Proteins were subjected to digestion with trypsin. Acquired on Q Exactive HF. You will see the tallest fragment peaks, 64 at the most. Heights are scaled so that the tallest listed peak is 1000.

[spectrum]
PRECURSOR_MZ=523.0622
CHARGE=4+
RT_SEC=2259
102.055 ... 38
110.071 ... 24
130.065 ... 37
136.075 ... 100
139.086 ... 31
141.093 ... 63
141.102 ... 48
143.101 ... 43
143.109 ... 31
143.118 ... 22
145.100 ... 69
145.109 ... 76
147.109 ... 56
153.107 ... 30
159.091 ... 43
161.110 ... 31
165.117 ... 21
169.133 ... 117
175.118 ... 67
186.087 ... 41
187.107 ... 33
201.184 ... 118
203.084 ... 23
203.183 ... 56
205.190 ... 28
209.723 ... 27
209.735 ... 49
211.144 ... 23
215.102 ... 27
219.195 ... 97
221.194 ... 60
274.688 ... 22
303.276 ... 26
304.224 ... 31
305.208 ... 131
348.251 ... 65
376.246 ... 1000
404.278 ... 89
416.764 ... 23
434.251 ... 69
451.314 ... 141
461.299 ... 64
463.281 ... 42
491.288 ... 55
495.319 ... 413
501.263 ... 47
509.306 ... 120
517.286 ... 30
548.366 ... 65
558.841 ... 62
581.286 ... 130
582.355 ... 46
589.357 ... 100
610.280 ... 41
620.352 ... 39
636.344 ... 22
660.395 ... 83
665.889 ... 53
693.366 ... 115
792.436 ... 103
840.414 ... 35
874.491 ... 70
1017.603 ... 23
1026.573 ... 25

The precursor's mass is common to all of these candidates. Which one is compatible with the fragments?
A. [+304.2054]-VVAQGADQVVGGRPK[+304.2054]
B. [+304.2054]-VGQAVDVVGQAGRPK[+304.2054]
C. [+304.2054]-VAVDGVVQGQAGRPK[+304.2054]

Answer: B
Per candidate, the matched b and y ions number 5 for A, 13 for B and 7 for C.

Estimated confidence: almost certain, 99%
Matched peaks:
274.688  y(2)++
305.208  tag ion
404.278  b(1)+
416.764  y(5)++
451.314  y(1)+
461.299  b(2)+
509.306  y(7)++
548.366  y(2)+
558.841  y(8)++
589.357  b(3)+
660.395  b(4)+
665.889  y(10)++
874.491  b(6)+
1017.603  y(7)+